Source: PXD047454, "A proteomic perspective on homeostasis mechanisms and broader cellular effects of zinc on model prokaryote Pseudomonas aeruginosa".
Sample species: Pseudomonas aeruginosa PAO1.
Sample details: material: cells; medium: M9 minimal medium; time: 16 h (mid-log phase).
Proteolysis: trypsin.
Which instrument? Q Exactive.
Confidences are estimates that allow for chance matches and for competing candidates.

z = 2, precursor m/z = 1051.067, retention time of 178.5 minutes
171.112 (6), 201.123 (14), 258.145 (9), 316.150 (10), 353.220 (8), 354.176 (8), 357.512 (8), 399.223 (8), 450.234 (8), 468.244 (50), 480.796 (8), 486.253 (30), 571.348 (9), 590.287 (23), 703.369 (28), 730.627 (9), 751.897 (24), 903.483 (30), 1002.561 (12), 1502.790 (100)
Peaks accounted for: [(590.287, "y7"), (703.369, "y8 +I"), (903.483, "y10 +TV"), (1002.561, "y11 +V"), (1502.790, "y16"), (751.897, "y16^2"), (171.112, "b2 +GL"), (258.145, "b3 +S"), (486.253, "b5 +LD"), (353.220, "b4-18"), (468.244, "b5-18"), (201.123, "int(LS)"), (316.150, "int(SLD)"), (354.176, "int(PAGQ)")]
Top hit: GLSLDIPAGQFVTVIGSNGAGK
Probability correct: 0.90
Formula: C93H153N25O30
Theoretical neutral mass: 2100.1215 Da
Share of listed intensity explained: 88%
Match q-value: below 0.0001
Taxon: Pseudomonas aeruginosa
Stretches of unproven order: G1-L2, L4-D5, P7-F11, T13-V14, G16-K22